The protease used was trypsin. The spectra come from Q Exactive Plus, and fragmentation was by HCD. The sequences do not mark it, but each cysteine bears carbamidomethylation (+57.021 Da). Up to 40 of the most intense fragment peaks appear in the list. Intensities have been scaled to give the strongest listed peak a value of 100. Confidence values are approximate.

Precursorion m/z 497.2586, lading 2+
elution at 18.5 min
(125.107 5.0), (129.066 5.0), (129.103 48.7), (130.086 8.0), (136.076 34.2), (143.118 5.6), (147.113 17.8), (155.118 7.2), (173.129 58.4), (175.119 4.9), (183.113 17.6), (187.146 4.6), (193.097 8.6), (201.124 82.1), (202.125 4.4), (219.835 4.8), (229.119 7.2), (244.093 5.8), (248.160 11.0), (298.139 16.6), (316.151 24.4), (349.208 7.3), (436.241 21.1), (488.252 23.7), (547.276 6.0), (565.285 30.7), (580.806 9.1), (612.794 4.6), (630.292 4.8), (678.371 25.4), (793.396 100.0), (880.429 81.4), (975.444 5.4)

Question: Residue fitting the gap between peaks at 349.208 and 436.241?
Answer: The observed gap, 87.033, agrees with the residue mass of serine (S), 87.032.

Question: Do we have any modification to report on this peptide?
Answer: No modification to report.

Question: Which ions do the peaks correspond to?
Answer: y7 793.396, b2 201.124, y8 880.429, a2 173.129, y1-18 129.103, y5 565.285, y6 678.371, b3 316.151, parent-18^2 488.252, y4 436.241, y1 147.113, b2-18 183.113, b3-18 298.139, y2 248.160, y1-17 130.086, y3 349.208, internal DL 229.119, y5-18 547.276, b2 isotope 202.125

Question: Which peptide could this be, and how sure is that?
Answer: LSDLESTTK
Reliability: high
Alternatives: nothing close

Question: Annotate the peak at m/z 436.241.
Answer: It is y4 at m/z 436.241: the last 4 residues (STTK), charge 1+.

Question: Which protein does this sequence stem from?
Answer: Large ribosomal subunit protein bL28m (DDB_G0281601, Q54TR3), residues 132 to 140.